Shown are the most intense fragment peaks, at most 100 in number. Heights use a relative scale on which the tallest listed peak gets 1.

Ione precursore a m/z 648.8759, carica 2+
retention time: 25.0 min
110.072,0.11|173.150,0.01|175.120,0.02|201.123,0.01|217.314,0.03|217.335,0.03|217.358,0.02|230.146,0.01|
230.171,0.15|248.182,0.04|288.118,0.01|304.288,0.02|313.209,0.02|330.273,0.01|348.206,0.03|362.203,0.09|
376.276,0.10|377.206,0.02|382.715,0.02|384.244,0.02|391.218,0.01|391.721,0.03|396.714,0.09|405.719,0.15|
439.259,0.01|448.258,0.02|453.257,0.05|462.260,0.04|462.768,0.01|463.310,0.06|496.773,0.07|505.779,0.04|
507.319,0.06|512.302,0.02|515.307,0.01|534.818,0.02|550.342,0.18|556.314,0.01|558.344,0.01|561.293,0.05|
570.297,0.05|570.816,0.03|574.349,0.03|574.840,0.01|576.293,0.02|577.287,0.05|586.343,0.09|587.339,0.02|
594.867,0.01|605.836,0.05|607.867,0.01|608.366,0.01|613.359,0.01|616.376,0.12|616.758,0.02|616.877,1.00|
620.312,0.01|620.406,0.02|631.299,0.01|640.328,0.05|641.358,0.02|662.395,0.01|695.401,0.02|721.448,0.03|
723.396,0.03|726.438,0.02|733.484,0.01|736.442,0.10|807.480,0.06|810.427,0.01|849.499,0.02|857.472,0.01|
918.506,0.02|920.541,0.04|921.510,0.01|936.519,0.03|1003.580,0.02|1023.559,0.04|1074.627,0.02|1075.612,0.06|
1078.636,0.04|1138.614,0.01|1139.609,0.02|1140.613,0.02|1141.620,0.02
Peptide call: (tmt)-M(ox)AQTIMK(tmt), 90%
Formula: C50[13C]8H103N11[15N]2O15S2
Monoisotopic mass: 1295.7347 Da
Matched intensity: 37%
Bonds covered: 6 of 6
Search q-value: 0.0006
Measured neutral mass: 1295.737 Da
Residues whose order the peaks leave open: none
Assignments: 230.171 [intact tag], 376.276 [y1], 377.206 [b1], 384.244 [b2-CH4SO], 507.319 [y2], 512.302 [b3-CH4SO], 576.293 [b3], 616.877 [precursor-CH4SO^2], 620.406 [y3], 721.448 [y4], 726.438 [b5-CH4SO], 849.499 [y5], 857.472 [b6-CH4SO], 920.541 [y6]
Further peaks fit a co-eluting peptide: (tmt)-VEGAHSLSEASVSSK(tmt)/3 at m/z 649.36, with 463.310 [y2], 515.307 [b3], 550.342 [y3], 586.343 [b4], 723.396 [b5], 736.442 [y5], 807.480 [y6], 810.427 [b6], 936.519 [y7], 1023.559 [y8]

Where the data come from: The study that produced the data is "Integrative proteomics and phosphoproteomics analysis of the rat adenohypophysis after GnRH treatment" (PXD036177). This sample is of Rattus norvegicus origin. Cleavage enzyme: trypsin. The peptide ions were fragmented by HCD; the mass spectrometer was Q Exactive HF.